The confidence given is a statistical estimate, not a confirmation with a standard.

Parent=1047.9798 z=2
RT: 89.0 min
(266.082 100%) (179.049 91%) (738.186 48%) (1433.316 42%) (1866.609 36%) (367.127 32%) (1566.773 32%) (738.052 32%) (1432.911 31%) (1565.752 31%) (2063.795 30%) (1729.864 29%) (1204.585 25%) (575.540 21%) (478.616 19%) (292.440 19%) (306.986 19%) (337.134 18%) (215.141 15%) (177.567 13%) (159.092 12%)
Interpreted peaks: y2 (266.082) | y1 (179.049) | y3 (367.127) | b13 (1565.752) | a2 (215.141) | imm(W) (159.092)
ID: EIGLWFHPEELVDYTSC[Carbamidomethyl] (0.85)
Mods: carbamidomethylation on C17 | Molecular formula: C96H135N21O30S | Intensity explained: 40% | Backbone bonds with an ion: 4 of 16 | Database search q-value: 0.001 | Termini: one end was not made by the enzyme

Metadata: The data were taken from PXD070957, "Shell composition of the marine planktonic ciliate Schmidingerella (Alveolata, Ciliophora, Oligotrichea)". The sample: organism: Schmidingerella; strain: SPMC 176; material: shells; medium: artificial seawater with f/2 medium, fed Heterocapsa triquetra and Isochrysis galbana; extract: proteinase K then trypsin digest. Digestion protease: trypsin. Fragmentation by HCD; spectra measured on Q Exactive.